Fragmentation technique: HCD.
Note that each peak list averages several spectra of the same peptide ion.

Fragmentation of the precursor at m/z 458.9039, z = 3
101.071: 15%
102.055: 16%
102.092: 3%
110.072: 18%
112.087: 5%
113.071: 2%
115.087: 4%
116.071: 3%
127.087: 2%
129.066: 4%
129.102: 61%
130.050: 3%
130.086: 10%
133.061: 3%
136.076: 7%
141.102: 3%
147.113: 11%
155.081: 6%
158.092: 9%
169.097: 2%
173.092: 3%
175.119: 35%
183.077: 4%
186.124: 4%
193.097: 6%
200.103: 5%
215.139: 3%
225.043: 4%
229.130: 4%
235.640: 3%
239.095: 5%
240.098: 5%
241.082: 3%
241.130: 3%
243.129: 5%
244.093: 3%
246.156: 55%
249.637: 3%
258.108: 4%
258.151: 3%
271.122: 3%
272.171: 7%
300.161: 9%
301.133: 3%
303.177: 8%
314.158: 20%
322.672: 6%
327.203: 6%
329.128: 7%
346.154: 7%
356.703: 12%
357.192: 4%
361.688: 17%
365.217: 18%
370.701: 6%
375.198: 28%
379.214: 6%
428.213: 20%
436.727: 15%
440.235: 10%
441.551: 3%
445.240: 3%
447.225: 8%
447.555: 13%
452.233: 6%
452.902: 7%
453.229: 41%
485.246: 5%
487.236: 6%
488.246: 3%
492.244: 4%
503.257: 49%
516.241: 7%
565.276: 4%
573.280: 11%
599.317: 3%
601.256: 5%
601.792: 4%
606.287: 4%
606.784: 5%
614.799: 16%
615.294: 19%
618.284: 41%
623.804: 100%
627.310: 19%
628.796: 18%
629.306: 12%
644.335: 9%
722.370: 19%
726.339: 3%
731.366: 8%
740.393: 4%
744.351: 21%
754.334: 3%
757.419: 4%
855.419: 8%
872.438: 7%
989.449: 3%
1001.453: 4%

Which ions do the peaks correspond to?
175.12 y1; 246.16 y2; 375.20 y3; 503.26 y4; 618.28 y5; 731.37 y6; 989.45 y8; 573.28 y9^2; 623.80 y10^2; 258.15 b4^2; 644.34 b5; 322.67 b5^2; 757.42 b6; 379.21 b6^2; 872.44 b7; 436.73 b7^2; 565.28 b9^2; 158.09 y1-NH3; 229.13 y2-NH3; 357.19 y3-H2O; 485.25 y4-H2O; 243.13 y4-H2O^2; 601.26 y5-NH3; 301.13 y5-NH3^2; 614.80 y10-H2O^2; 615.29 y10-NH3^2; 249.64 b4-NH3^2; 627.31 b5-NH3; 314.16 b5-NH3^2; 740.39 b6-NH3; 370.70 b6-NH3^2; 855.42 b7-NH3; 428.21 b7-NH3^2; 492.24 b8-NH3^2; 452.90 precursor-H2O^3; 453.23 precursor-NH3^3; 240.10 QE-H2O internal; 244.09 DQ internal; 258.11 QE internal; 516.24 TREE internal; 101.07 Q immonium; 102.06 E immonium; 112.09 R-NH3 immonium

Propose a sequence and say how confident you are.
KTREELDQEAR (confidence 99%)